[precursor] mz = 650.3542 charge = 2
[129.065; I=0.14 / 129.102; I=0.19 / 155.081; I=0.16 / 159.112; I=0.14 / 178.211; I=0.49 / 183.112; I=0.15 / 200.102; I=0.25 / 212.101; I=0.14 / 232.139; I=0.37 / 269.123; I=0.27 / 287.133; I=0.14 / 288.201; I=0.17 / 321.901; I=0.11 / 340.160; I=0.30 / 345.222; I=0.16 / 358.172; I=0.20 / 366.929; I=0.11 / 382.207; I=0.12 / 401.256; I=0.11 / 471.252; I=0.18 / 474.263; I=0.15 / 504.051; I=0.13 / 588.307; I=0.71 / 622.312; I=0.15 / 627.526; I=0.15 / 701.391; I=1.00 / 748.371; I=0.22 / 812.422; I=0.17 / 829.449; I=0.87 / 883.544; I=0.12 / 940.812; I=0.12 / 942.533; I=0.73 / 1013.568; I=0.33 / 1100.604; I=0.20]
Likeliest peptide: GAASALQLNEIGR
Confidence: 99%
Modifications: none | Precursor error: -0.3 ppm | Cleavages seen: 10 of 12 | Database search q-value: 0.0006 | Precursor neutral mass: 1298.694 Da | Specificity: one end was not made by the enzyme | Order taken from the database: G1-A2, G12-R13
What each peak is: b(2) at 129.065, b(3) at 200.102, y(2) at 232.139, b(4)-H2O at 269.123, b(4) at 287.133, b(5)-H2O at 340.160, y(3) at 345.222, b(5) at 358.172, b(6) at 471.252, y(4) at 474.263, y(5) at 588.307, y(6) at 701.391, y(7)-NH3 at 812.422, y(7) at 829.449, y(8) at 942.533, y(9) at 1013.568, y(10) at 1100.604

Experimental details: The digesting enzyme was trypsin. Instrument: Orbitrap Fusion Lumos (fragmentation by HCD).